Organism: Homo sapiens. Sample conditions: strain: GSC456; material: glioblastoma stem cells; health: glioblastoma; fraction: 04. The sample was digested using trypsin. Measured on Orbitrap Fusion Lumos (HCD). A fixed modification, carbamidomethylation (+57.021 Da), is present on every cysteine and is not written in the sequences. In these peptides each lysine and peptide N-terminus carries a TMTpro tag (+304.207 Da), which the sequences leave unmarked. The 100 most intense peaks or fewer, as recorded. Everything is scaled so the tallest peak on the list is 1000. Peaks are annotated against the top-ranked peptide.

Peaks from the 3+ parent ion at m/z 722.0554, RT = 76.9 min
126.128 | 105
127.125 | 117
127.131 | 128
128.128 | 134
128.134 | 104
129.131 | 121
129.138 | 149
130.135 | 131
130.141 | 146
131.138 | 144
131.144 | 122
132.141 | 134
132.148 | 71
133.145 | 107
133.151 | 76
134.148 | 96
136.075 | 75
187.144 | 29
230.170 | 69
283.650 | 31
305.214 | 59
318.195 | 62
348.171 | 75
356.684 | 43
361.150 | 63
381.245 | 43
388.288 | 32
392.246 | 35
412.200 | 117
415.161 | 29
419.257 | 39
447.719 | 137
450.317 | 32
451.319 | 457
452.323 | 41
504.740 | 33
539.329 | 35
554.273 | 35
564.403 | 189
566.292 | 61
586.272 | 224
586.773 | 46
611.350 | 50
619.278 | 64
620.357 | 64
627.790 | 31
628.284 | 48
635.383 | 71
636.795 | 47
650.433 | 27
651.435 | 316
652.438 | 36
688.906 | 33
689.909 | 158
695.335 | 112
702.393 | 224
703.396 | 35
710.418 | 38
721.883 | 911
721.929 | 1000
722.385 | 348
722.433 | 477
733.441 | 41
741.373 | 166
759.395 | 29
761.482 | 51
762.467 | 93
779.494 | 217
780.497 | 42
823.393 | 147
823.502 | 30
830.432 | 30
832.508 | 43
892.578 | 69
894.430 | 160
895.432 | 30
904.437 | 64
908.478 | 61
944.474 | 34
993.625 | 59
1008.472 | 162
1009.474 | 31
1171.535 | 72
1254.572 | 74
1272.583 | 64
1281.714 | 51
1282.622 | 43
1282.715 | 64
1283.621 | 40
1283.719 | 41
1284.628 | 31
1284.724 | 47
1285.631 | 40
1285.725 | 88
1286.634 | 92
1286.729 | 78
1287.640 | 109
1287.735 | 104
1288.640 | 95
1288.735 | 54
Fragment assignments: 451.32 -> y1 | 564.40 -> y2 | 651.44 -> y3 | 779.49 -> y4 | 892.58 -> y5 | 993.63 -> y6 | 419.26 -> b1 | 566.29 -> b2 | 695.34 -> b3 | 823.39 -> b4 | 894.43 -> b5 | 1008.47 -> b6 | 1171.54 -> b7 | 1272.58 -> b8 | 761.48 -> y4-18 | 762.47 -> y4-17 | 381.25 -> y4-18^2 | 759.40 -> b4-64 | 830.43 -> b5-64 | 944.47 -> b6-64 | 1254.57 -> b8-18 | 136.08 -> immonium Y | 305.21 -> tag ion | 126.13 -> reporter | 127.13 -> reporter | 127.13 -> reporter | 128.13 -> reporter | 128.13 -> reporter | 129.13 -> reporter | 129.14 -> reporter | 130.14 -> reporter | 130.14 -> reporter | 131.14 -> reporter | 131.14 -> reporter | 132.14 -> reporter | 132.15 -> reporter | 133.15 -> reporter | 133.15 -> reporter | 134.15 -> reporter | 452.32 -> y1 M+1 | 652.44 -> y3 M+1 | 780.50 -> y4 M+1 | 895.43 -> b5 M+1 | 1009.47 -> b6 M+1
Peptide: NM[Oxidation]EQANYTIQSLK (0.99)
Modified residues: oxidation on M2; Precursor error: -2.2 ppm; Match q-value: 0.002; Species: Homo sapiens; Cleavage: one end was not made by the enzyme